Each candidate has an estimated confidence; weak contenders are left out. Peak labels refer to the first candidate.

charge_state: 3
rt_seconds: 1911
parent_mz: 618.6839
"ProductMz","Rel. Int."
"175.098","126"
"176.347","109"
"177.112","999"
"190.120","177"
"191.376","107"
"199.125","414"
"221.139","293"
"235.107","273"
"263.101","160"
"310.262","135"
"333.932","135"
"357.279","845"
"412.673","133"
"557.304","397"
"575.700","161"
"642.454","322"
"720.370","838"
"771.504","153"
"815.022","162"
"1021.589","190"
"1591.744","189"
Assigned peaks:
642.454 → y6
771.504 → y7
1021.589 → y9
557.304 → b5
720.370 → b6
Match: RTIADYLSYEVGLILK (90%)
Modified residues: none
Chemical formula: C86H140N20O25
Calculated monoisotopic mass: 1853.0299 Da
Matched intensity: 30%
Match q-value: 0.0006
Precursor neutral mass: 1853.030 Da
Stretches of unproven order: R1-D5, S8-Y9, V11-K16

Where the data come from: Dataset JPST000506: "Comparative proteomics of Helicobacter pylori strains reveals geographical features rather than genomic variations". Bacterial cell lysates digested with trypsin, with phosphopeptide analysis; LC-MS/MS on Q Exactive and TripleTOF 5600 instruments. Conditions of this sample: organism: Helicobacter pylori. Peptides were generated by digestion with trypsin.